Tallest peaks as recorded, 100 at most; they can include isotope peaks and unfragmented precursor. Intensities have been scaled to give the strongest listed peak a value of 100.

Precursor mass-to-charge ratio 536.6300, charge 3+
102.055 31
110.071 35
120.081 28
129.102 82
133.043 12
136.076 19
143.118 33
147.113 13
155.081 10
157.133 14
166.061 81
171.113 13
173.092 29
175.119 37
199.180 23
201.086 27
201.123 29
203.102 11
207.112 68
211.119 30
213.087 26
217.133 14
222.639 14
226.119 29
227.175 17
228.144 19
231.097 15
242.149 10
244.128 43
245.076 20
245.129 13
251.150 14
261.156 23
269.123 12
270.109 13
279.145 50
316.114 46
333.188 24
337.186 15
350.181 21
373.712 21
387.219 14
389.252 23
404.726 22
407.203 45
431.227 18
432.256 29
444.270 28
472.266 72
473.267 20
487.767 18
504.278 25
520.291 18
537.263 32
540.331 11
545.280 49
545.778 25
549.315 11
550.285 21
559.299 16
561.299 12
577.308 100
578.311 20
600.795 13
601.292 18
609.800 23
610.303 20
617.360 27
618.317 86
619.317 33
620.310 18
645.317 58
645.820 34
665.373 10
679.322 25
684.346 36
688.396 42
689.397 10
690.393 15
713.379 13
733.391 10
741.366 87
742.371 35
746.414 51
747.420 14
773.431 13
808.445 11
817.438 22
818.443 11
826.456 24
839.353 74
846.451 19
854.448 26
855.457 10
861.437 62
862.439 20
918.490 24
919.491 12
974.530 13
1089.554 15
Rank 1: [+27.9949]-HLAGLGLTEAIDKNK [85%]
Modifications: formylation on the N-terminus; Chemical formula: C70H118N20O23; Matched intensity: 32%; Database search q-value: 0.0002; Order not fixed by the main ion series: none
Annotation:
- imm E, 102.06
- imm H, 110.07
- y1-H2O, 129.10
- y1, 147.11
- b1, 166.06
- int LAG, 242.15
- y2-NH3, 244.13
- y2-NH3 isotope, 245.13
- a2, 251.15
- y2, 261.16
- b2, 279.15
- b3, 350.18
- b8-H2O++, 387.22
- y3, 389.25
- b4, 407.20
- y4, 504.28
- b5, 520.29
- a6, 549.32
- b6-H2O, 559.30
- b6, 577.31
- b6 isotope, 578.31
- y5, 617.36
- y13++, 665.37
- y6, 688.40
- y6 isotope, 689.40
- b7, 690.39
- b8-H2O, 773.43
- y7, 817.44
- y7 isotope, 818.44
- y8, 918.49
- y8 isotope, 919.49

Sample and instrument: The sample was sourced from Mus musculus. Sample conditions: genotype: wild type; material: spleen; extract: integral membrane fraction (carbonate-extracted); time: adult. enzyme=trypsin.